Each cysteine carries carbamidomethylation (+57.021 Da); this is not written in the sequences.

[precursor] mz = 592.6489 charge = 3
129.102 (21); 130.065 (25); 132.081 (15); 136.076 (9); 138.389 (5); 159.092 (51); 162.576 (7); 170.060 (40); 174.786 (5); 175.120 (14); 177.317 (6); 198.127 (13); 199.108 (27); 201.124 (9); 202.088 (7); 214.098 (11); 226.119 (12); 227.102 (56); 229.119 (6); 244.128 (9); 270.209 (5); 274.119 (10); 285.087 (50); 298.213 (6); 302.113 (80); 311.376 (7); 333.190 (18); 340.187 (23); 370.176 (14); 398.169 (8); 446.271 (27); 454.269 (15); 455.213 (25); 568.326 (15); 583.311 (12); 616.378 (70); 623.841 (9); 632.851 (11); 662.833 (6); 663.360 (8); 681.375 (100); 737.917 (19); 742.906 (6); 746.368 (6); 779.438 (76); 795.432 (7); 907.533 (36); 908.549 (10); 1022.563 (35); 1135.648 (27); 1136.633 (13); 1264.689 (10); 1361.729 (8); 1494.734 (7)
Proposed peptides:
1. WDIPELDKYGIISAR - confident
Molecular formula: C82H126N20O24 | Precursor mass error: -0.3 ppm | Matched intensity: 73% | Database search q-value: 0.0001 | Taxon: Aspergillus brasiliensis | Neutral mass: 1774.925 Da | Order taken from the database: G10-I11, S13-A14
Annotated peaks: {"681.375": "y12++", "302.113": "b2", "779.438": "y7", "616.378": "y6", "227.102": "internal PE", "159.092": "immonium W", "907.533": "y8", "1022.563": "y9", "1135.648": "y10", "199.108": "internal PE-CO", "446.271": "y4", "455.213": "internal DIPE", "340.187": "internal IPE", "737.917": "y13++", "333.190": "y3", "568.326": "y10++", "454.269": "y8++", "175.120": "y1", "583.311": "internal PELDK", "632.851": "y11++", "274.119": "a2", "1264.689": "y11", "201.124": "internal IS", "623.841": "y11-H2O++", "136.076": "immonium Y", "244.128": "internal DK", "1361.729": "y12", "795.432": "y14++", "229.119": "internal DI", "746.368": "internal PELDKY"}

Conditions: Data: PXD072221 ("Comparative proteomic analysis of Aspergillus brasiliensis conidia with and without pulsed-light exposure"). Sampled organism(s): Aspergillus brasiliensis CBS 101740. Experimental condition: strain: CBS 101740; material: conidia; treatment: pulsed light; dose: 1.24 J/cm2. Proteolysis was carried out with trypsin. MS instrument: Q Exactive HF.